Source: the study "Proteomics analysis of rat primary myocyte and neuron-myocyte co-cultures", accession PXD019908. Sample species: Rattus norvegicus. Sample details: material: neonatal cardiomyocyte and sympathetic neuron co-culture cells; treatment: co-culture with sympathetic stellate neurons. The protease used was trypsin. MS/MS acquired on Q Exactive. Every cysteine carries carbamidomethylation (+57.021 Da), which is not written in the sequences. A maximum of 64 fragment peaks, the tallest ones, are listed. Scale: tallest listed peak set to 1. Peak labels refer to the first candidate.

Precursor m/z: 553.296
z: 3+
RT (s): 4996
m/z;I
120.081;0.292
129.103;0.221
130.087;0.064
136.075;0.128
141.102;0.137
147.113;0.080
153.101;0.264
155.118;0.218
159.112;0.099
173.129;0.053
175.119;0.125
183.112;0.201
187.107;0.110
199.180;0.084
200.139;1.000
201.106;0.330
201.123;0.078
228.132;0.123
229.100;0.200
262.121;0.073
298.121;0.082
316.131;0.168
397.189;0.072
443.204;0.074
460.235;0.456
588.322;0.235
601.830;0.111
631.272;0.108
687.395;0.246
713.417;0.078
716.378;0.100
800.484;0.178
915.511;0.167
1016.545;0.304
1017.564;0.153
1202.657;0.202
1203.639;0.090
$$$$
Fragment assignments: 159.112 = int(SV-CO); 173.129 = int(VT-CO); 175.119 = y1; 183.112 = int(VT-H2O); 187.107 = int(SV); 200.139 = a2; 201.106 = int(PM-CO); 201.123 = int(VT); 228.132 = b2; 229.100 = int(PM); 298.121 = int(PMS-H2O); 316.131 = int(PMS); 443.204 = y4-NH3; 460.235 = y4; 588.322 = y5; 601.830 = y11 2+; 631.272 = int(PMSVTD); 687.395 = y6; 800.484 = y7; 915.511 = y8; 1016.545 = y9; 1202.657 = y11
Suggested sequence: NIPMSVTDIVKPGMR
Est. probability: 99%
Formula: C71H124N20O21S2
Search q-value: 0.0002